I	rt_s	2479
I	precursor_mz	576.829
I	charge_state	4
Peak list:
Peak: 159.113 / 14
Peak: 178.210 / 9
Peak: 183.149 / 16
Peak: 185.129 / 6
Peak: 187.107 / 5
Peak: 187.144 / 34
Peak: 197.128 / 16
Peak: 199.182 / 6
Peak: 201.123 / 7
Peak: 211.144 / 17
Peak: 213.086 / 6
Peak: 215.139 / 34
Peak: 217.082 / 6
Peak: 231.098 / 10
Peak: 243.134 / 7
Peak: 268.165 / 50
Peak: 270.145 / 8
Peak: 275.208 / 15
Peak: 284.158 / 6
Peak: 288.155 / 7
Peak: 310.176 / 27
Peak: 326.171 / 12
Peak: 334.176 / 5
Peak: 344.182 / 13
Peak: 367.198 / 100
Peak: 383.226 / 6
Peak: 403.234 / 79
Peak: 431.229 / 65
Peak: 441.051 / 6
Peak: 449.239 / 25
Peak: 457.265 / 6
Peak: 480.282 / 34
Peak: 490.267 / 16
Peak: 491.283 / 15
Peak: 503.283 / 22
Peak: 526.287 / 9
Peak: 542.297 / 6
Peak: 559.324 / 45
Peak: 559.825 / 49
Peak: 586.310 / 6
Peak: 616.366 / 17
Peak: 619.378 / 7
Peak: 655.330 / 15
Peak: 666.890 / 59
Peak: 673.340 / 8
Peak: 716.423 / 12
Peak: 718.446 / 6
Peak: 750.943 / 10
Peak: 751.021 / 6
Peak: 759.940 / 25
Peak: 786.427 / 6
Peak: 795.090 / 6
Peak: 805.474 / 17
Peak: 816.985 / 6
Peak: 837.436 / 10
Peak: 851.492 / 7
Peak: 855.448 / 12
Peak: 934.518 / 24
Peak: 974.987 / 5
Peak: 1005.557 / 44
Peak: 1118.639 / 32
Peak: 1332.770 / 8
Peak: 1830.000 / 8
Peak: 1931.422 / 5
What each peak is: 275.208 = y2, 491.283 = y4, 619.378 = y5, 718.446 = y6, 805.474 = y7, 934.518 = y8, 1005.557 = y9, 503.283 = y9 2+, 1118.639 = y10, 559.825 = y10 2+, 616.366 = y11 2+, 1332.770 = y12, 666.890 = y12 2+, 716.423 = y13 2+, 759.940 = y14 2+, 215.139 = b2, 344.182 = b3, 457.265 = b4, 586.310 = b5, 673.340 = b6, 786.427 = b7, 851.492 = y16-NH3 2+, 197.128 = b2-H2O, 326.171 = b3-H2O, 655.330 = b6-H2O, 855.448 = b8-H2O, 187.144 = a2, 159.113 = internal-SV-CO, 185.129 = internal-LA, 187.107 = internal-SV, 201.123 = internal-SL, 213.086 = internal-TE-H2O, 217.082 = internal-ES, 231.098 = internal-TE, 243.134 = internal-EI, 270.145 = internal-SLS-H2O, 288.155 = internal-SLS
Top hit: LTEIESLSVTLLAESVKSEKK
Posterior probability: 99%
Other contenders: n/a
Modifications: none | Molecular formula: C101H178N24O36 | Calculated monoisotopic mass: 2303.2836 Da | Bonds covered: 17 of 20 | Protein: Lipid/polyisoprenoid-binding YceI-like domain-containing protein (Fjoh_1780, A5FJ04) | Neutral mass: 2303.287 Da | Stretches of unproven order: L1-T2, S18-E19

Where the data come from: Sample species: Flavobacterium johnsoniae UW101. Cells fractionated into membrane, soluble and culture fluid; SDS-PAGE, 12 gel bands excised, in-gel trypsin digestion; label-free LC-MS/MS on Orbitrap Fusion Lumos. Sample details: strain: UW101; extract: SDS-PAGE gel bands, trypsin digest. For digestion, trypsin was used. Spectrometer: Orbitrap Fusion Lumos.